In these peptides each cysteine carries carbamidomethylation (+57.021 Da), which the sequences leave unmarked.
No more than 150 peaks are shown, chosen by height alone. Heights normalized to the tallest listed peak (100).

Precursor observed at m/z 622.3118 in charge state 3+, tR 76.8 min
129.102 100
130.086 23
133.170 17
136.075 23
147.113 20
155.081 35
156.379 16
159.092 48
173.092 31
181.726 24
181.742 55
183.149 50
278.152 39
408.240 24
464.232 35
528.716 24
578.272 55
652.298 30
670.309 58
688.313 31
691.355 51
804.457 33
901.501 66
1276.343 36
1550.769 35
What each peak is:
y1	147.11
y2	278.15
y3	464.23
y4	578.27
y5	691.36
y6	804.46
y7	901.50
b6	688.31
y1-18	129.10
y1-17	130.09
b6-18	670.31
a2	173.09
imm. W	159.09
Peptide call: EATEKEFEPLLNWMK (prob. 99%)
Formula: C85H129N19O26S
Calculated mass: 1863.9077 Da
Precursor mass error: +3.2 ppm
Cleavages seen: 8 of 14
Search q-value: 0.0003
Protein match: Endoplasmin (Hsp90b1, P08113)
Position in protein: 609-623
Organism: Mus musculus
Precursor neutral mass: 1863.914 Da
Order not fixed by the main ion series: E1-E6, F7-E8

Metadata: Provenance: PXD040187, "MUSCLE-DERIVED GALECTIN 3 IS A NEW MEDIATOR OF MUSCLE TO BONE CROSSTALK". The sample was taken from Mus musculus. The digestion used trypsin. Measurements were performed with Q Exactive as the instrument.